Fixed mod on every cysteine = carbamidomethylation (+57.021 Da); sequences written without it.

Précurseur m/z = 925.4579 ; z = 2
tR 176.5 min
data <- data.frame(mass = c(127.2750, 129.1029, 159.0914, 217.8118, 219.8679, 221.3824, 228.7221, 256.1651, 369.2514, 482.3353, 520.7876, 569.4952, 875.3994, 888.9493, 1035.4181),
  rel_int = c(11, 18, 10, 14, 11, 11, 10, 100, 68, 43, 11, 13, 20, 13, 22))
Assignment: [Carbamyl]-LVLIFWCPDNCEIK
ID confidence: tentative, 40%
Neutral mass: 1848.901 Da
Explained peaks:
m/z 256.1651: b2
m/z 369.2514: b3
m/z 482.3353: b4
m/z 1035.4181: y8
m/z 875.3994: y7
m/z 129.1029: a1
m/z 159.0914: immonium W

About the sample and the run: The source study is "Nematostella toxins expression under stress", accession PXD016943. Sample source (organism): Nematostella vectensis. The study asks how abiotic stress affects venom (toxin) production in the sea anemone Nematostella vectensis from populations along a latitudinal cline. For proteomics, female polyps from a Massachusetts and a North Carolina population were exposed to a combined stress (heat, salinity, UV) or kept at control conditions, and their proteomes were compared by label-free quantification, with control and stress samples run in pairs and technical triplicates. Sample conditions: material: whole polyps (3 females pooled); strain: North Carolina population; treatment: control (20 °C, normal conditions). The proteins had been digested by trypsin. The measurements used Q Exactive as the mass spectrometer and HCD for fragmentation.